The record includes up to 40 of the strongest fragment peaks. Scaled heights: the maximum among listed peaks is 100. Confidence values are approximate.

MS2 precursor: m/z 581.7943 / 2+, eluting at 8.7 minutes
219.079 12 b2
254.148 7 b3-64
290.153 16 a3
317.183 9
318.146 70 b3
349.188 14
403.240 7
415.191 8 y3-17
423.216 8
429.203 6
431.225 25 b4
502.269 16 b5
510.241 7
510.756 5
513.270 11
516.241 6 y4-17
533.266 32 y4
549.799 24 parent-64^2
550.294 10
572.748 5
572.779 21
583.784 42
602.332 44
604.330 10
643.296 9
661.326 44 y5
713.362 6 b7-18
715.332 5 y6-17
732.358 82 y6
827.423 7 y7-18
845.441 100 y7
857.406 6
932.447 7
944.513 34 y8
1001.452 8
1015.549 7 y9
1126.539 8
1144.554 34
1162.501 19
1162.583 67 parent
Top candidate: M(ox)AVIAQTQER
P(correct): 99%
Close rivals: none
Molecular formula: C47H83N15O17S; Monoisotopic mass: 1161.5812 Da; Share of listed intensity explained: 66%; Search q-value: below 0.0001; Taxon: Akkermansia muciniphila; Precursor neutral mass: 1161.574 Da

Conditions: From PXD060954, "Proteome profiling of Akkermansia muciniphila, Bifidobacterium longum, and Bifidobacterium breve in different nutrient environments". Species: Akkermansia muciniphila ATCC BAA-835. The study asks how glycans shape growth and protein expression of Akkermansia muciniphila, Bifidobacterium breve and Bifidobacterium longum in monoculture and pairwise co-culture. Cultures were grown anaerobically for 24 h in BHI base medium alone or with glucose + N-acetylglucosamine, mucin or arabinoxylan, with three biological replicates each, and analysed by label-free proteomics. Experimental condition: strain: ATCC BAA-835; treatment: monoculture; medium: BHI base medium; material: cell pellet; time: 24 h. Enzyme used for proteolysis: trypsin. Acquisition was done on timsTOF Pro.